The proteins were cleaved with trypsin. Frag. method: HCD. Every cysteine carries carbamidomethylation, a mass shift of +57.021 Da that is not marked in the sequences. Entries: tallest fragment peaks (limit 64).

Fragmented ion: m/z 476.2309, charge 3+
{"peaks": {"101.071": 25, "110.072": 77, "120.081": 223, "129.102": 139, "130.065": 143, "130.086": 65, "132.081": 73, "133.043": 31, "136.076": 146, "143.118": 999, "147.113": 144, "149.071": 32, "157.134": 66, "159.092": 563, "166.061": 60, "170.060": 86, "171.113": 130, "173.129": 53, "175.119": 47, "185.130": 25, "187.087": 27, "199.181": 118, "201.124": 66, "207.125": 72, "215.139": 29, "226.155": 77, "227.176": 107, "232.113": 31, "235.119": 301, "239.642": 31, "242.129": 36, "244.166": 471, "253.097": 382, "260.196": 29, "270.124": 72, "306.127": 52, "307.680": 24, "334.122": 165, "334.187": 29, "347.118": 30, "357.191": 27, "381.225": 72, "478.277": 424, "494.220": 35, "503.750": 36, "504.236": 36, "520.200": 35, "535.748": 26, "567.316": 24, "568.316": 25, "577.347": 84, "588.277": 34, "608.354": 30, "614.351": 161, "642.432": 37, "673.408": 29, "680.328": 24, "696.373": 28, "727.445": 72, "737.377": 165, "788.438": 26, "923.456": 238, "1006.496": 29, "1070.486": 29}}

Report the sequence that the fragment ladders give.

Precursor at m/z 476.2309 and 3+, hence neutral mass 1425.671 Da.

y series | from C-terminus | start H2O + H+ (19.018):
y1 147.113: +128.095 = K
y2 244.166: +97.053 = P
y3 381.225: +137.059 = H
y4 478.277: +97.052 = P
y5 577.347: +99.070 = V
y6 737.377: +160.030 = C(+57.02)
y7 923.456: +186.079 = W
y8 1070.486: +147.030 = M(+15.99)
MH+ - last y ion: 356.19 = a stretch of undetermined residues

Starting from a proton (1.007), the b series reads from the N-terminus:
b2 171.113: +170.106 = tentatively A + V, or G + L/I, order unknown
b3 357.191: +186.078 = W

These singly charged ions give only part of the sequence: [170.106 Da]WM(+15.99)WCVPHPK.

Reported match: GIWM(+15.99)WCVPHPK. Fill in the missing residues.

170.106 Da is GI, whose residues add up to 170.106.
Calculated mass 1425.669 Da; observed 1425.671 Da.

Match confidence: 0.99
Fragment matches:
147.11: y1+ +K
244.17: y2+ +P
381.23: y3+ +H
478.28: y4+ +P
239.64: y4++
577.35: y5+ +V
737.38: y6+ +C
923.46: y7+ +W
1070.49: y8+ +M(+15.99)
535.75: y8++
171.11: b2+ +GI
357.19: b3+ +W
129.10: y1-H2O+
130.09: y1-NH3+
226.16: y2-H2O+
1006.50: y8-CH4SO+
503.75: y8-CH4SO++
143.12: a2+
207.13: internal-PH-CO
235.12: internal-PH
306.13: internal-WM(+15.99)-CO
334.12: internal-WM(+15.99)
334.19: internal-VPH
347.12: internal-WC
494.22: internal-CVPH
520.20: internal-WM(+15.99)W
110.07: immonium H
133.04: immonium C(cam)
159.09: immonium W